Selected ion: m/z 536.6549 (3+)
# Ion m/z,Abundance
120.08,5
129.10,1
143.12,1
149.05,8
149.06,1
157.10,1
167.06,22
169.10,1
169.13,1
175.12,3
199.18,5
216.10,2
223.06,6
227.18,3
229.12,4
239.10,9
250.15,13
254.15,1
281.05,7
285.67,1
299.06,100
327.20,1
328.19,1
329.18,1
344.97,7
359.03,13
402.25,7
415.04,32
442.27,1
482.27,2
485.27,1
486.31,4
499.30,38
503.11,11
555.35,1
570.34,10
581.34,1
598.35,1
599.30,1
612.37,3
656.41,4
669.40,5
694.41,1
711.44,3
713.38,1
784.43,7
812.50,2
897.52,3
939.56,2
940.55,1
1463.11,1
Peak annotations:
175.12 y1 +R
402.25 y4 +GGL
499.30 y5 +P
250.15 y5^2
570.34 y6 +A
285.67 y6^2
669.40 y7 +V
784.43 y8 +D
897.52 y9 +L
227.18 b2 +II
442.27 b4 +TN
555.35 b5 +L
612.37 b6 +G
711.44 b7 +V
939.56 b9 +LD
482.27 y5-NH3
694.41 b7-NH3
199.18 a2
328.19 internal VLD
329.18 internal ITN
Match: IITNLGVLDVAPGGLR
Reliability: 0.99
Also possible: none in contention
Modifications: none | Molecular formula: C72H126N20O21 | Theoretical neutral mass: 1606.9406 Da | Explained intensity: 31% | Bond coverage: 11 of 15 | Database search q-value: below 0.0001 | Stretches of unproven order: T3-N4, G13-L15

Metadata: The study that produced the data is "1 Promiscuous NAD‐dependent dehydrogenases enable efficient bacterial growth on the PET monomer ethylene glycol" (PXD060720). The sample is from Paracoccus denitrificans SD1. Sample details: material: cells. Protein digestion was performed with trypsin. Spectra from Orbitrap Exploris 480, fragmentation method HCD.